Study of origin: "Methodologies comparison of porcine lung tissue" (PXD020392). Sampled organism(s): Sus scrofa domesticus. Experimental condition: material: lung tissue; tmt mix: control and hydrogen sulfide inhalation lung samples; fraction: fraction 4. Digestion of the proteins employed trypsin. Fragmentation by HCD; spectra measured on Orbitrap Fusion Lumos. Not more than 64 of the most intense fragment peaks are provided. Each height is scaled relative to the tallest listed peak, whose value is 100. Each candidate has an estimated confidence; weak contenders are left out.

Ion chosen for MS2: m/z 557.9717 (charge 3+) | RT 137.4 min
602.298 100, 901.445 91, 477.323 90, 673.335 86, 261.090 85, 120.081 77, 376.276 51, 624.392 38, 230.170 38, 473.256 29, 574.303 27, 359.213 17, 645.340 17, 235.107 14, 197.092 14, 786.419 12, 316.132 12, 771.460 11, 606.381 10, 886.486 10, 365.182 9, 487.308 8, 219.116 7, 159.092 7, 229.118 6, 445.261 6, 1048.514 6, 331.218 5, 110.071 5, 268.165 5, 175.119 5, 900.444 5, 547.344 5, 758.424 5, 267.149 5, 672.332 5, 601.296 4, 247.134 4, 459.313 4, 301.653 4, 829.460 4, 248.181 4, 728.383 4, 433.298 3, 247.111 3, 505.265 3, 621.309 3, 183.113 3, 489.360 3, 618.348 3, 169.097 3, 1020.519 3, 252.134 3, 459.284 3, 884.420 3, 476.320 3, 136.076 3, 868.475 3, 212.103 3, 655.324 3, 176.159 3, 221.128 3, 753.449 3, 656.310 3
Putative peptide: [TMT6plex]-ENEAIDFFTK[TMT6plex] (0.99)
Modifications: a TMT 6/10/11-plex tag on the N-terminus and a TMT 6/10/11-plex tag on K10; Theoretical neutral mass: 1670.8921 Da; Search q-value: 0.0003; Order not fixed by the main ion series: none
Peaks accounted for:
602.298 100 b3, 901.445 91 b6, 477.323 90 y2, 673.335 86 b4, 261.090 85 none, 120.081 77 imm F, 376.276 51 y1, 624.392 38 y3, 230.170 38 cleaved tag, 473.256 29 b2, 574.303 27 a3, 359.213 17 b1, 645.340 17 a4, 235.107 14 none, 197.092 14 none, 786.419 12 b5, 316.132 12 none, 771.460 11 y4, 606.381 10 y3-H2O, 886.486 10 y5, 365.182 9 none, 487.308 8 none, 219.116 7 none, 159.092 7 none, 229.118 6 int ID, 445.261 6 a2, 1048.514 6 b7, 331.218 5 a1, 110.071 5 none, 268.165 5 none, 175.119 5 none, 900.444 5 none, 547.344 5 none, 758.424 5 a5, 267.149 5 none, 672.332 5 none, 601.296 4 none, 247.134 4 none, 459.313 4 y2-H2O, 301.653 4 none, 829.460 4 none, 248.181 4 none, 728.383 4 none, 433.298 3 none, 247.111 3 none, 505.265 3 none, 621.309 3 none, 183.113 3 none, 489.360 3 none, 618.348 3 none, 169.097 3 none, 1020.519 3 a7, 252.134 3 none, 459.284 3 none, 884.420 3 b6-NH3, 476.320 3 none, 136.076 3 none, 868.475 3 y5-H2O, 212.103 3 none, 655.324 3 b4-H2O, 176.159 3 none, 221.128 3 none, 753.449 3 y4-H2O, 656.310 3 b4-NH3